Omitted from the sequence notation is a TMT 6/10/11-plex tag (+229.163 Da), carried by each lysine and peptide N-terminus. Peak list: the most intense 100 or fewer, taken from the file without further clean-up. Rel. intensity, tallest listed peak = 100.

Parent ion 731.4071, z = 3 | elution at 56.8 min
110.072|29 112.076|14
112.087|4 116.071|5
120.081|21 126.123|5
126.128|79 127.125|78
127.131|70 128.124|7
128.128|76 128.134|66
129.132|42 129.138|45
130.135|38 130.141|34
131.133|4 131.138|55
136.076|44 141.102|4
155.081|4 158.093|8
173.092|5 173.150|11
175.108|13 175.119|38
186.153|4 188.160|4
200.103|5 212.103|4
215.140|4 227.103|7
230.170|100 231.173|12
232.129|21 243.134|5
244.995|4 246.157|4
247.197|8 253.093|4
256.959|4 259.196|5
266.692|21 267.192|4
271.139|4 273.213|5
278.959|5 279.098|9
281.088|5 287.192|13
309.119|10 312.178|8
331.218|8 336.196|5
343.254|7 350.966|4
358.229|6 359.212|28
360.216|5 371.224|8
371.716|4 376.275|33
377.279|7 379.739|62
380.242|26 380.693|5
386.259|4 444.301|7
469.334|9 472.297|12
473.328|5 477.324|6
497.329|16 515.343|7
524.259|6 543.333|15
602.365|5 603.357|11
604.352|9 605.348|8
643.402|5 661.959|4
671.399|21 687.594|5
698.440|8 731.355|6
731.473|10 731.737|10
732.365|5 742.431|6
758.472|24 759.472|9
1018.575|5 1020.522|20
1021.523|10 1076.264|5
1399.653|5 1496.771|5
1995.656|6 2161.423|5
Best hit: ELAQAYDVLSDPEKR
P(correct): 0.99
Mods: only the fixed ones; Calculated monoisotopic mass: 2191.1890 Da; Error: +4.8 ppm; Cleavages seen: 9 of 14; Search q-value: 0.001
Peak labels:
112.087  immonium R-NH3
126.123  reporter
126.128  reporter
127.125  reporter
127.131  reporter
128.124  reporter
128.128  reporter
128.134  reporter
129.132  reporter
129.138  reporter
130.135  reporter
130.141  reporter
131.133  reporter
131.138  reporter
136.076  immonium Y
158.093  y1-NH3
175.119  y1
230.170  cleaved tag
231.173  cleaved tag iso1
266.692  y2++
267.192  y2++ iso1
271.139  int. AQA
359.212  b1
360.216  b1 iso1
371.224  y4-NH3++
379.739  y4++
380.242  y4++ iso1
444.301  a2
472.297  b2
515.343  a3
543.333  b3
643.402  y3-H2O
671.399  b4
742.431  b5
758.472  y4
759.472  y4 iso1
1020.522  b7
1021.523  b7 iso1

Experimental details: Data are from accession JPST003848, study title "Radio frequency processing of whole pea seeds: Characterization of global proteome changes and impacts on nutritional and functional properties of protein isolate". Organism: Lathyrus oleraceus subsp. oleraceus. Recorded for this sample: material: seed protein isolate. The digesting enzyme was trypsin. Fragmentation by HCD; spectra measured on Q Exactive.